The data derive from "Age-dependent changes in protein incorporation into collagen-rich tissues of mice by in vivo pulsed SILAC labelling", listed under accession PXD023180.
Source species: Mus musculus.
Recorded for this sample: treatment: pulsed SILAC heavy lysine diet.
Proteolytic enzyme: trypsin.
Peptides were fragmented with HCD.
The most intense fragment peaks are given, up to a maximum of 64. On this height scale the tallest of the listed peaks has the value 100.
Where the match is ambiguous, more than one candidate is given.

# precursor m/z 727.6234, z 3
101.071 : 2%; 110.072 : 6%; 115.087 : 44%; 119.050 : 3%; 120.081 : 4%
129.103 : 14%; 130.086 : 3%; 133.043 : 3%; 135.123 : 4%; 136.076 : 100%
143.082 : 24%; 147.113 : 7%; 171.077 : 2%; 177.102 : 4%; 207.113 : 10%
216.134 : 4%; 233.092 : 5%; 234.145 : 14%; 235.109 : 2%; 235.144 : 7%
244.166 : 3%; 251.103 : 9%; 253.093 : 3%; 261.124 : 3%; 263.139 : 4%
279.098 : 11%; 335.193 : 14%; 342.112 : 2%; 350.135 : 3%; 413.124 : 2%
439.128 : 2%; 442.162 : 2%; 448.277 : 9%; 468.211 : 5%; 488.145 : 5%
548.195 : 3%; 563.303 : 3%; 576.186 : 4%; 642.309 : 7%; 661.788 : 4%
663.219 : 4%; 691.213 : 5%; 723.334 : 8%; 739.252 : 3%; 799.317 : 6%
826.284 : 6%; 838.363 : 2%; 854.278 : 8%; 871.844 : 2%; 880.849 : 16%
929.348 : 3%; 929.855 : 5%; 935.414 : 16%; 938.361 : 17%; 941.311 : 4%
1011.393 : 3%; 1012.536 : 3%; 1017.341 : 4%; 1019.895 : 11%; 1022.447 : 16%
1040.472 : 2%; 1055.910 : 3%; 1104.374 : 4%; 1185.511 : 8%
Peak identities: 110.07 [imm H], 115.09 [a2], 129.10 [y1-18], 130.09 [y1-17], 133.04 [imm C(cam)], 136.08 [imm Y], 143.08 [b2], 147.11 [y1], 207.11 [internal-AY-28], 216.13 [y2-18], 233.09 [internal-YS-18], 234.15 [y2], 235.11 [internal-AY], 251.10 [internal-YS], 253.09 [internal-DH], 279.10 [internal-YD], 335.19 [y3], 350.14 [internal-AYD], 413.12 [internal-C(+57.02)DH], 439.13 [internal-DYC(+57.02)], 442.16 [internal-YDY], 448.28 [y4], 468.21 [y8(2+)], 488.15 [internal-PDC(+57.02)D], 563.30 [y5], 576.19 [internal-YC(+57.02)DH], 661.79 [y11(2+)], 723.33 [y6], 799.32 [y13(2+)], 838.36 [y7], 871.84 [y14-18(2+)], 880.85 [y14(2+)], 929.86 [y15-17(2+)], 935.41 [y8], 938.36 [y15(2+)], 1019.90 [y16(2+)], 1022.45 [y9], 1185.51 [y10]
Peptide candidates:
1) AAYDYC(+57.02)DHYSPDC(+57.02)DLTSK [confident]
Molecular formula: C92H129N23O35S2
Calculated monoisotopic mass: 2179.8463 Da
Intensity explained: 80%
Bond coverage: 15 of 17
Neutral mass: 2179.848 Da
Stretches of unproven order: C6-D7